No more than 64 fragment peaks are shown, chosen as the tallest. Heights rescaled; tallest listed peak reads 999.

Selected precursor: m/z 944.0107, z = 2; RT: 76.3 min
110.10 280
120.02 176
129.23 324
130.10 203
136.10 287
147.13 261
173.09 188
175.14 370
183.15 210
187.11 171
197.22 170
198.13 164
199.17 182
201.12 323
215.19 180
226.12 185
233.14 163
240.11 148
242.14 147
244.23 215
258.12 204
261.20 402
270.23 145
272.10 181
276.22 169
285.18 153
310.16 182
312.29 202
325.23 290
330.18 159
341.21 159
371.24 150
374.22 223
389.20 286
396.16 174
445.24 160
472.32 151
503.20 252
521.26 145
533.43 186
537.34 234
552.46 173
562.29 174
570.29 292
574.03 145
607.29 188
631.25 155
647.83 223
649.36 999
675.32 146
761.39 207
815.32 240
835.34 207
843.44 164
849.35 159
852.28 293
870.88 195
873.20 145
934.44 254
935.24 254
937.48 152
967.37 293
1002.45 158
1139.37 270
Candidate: (+26)-IGQAHDIQIHVPYLEK, strong
PTMs: an acetaldehyde adduct on the N-terminus; Monoisotopic mass: 1886.0050 Da; Precursor error: +1.0 ppm; Share of listed intensity explained: 29%; Cleavages seen: 9 of 15; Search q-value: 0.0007; Stretches of unproven order: I1-G2, H5-I7, Q8-I9, H10-V11, P12-Y13
Fragment matches:
649.36: y5
129.23: y1-18
325.23: b3
136.10: imm(Y)
389.20: y3
110.10: imm(H)
147.13: y1
761.39: b7
258.12: y2-18
396.16: b4
197.22: b2
276.22: y2
1002.45: b9
631.25: b6-17
371.24: y3-18

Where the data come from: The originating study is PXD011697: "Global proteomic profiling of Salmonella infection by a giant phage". The sample comes from Salmonella phage SPN3US. The protease used was trypsin. Spectra were acquired on Orbitrap Fusion Lumos. Low-resolution MS/MS; allow 0.5 m/z on fragment masses.